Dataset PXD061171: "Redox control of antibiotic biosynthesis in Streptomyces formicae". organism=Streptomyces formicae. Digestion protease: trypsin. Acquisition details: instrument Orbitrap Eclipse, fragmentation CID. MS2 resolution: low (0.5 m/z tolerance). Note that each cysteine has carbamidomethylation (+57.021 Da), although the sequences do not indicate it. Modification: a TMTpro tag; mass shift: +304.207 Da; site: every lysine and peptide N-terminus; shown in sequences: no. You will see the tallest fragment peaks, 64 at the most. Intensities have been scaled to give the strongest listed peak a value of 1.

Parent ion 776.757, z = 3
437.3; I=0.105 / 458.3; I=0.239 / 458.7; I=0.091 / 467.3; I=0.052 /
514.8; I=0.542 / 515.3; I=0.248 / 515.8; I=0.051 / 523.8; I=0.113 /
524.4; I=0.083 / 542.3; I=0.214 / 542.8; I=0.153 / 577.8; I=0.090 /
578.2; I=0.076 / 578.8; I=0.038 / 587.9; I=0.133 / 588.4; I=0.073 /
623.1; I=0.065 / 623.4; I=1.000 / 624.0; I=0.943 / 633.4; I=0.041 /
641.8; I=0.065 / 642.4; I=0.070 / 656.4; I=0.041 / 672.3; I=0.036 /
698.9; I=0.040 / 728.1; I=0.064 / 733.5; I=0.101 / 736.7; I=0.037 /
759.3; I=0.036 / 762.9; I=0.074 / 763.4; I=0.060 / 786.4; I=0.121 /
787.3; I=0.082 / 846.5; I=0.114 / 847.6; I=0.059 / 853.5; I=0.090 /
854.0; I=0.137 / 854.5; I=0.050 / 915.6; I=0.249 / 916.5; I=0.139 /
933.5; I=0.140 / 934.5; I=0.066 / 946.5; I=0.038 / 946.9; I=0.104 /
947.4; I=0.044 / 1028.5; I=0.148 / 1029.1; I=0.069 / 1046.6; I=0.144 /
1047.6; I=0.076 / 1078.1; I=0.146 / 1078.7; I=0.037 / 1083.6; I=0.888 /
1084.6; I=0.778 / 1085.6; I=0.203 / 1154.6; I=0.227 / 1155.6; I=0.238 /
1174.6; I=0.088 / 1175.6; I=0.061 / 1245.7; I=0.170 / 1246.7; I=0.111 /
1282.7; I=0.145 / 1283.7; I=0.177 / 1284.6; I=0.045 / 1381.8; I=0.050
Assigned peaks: 437.3 = y3, 786.4 = y5, 1083.6 = y8, 542.3 = y8++, 1154.6 = y9, 577.8 = y9++, 1282.7 = y10, 641.8 = y10++, 733.5 = b4, 846.5 = b5, 933.5 = b6, 1046.6 = b7, 1174.6 = b8, 587.9 = b8++, 1245.7 = b9, 853.5 = b13++, 946.5 = b14++, 915.6 = b6-H2O, 762.9 = b12-H2O++, 623.4 = y4 or b9++, 1028.5 = b15++ or b7-H2O, 847.6 = b5 isotope, 916.5 = b6-H2O isotope, 934.5 = b6 isotope, 1047.6 = b7 isotope, 1175.6 = b8 isotope, 1246.7 = b9 isotope
Candidate: LADELSIQAPSLYWYVR
Probability: 0.99
Protein: Transcriptional regulator, TetR family (KY5_4078c, A0A291QC63) | Position in protein: 44-60 | Taxon: Streptomyces formicae | Stretches of unproven order: L1-E4, P10-L12, Y15-R17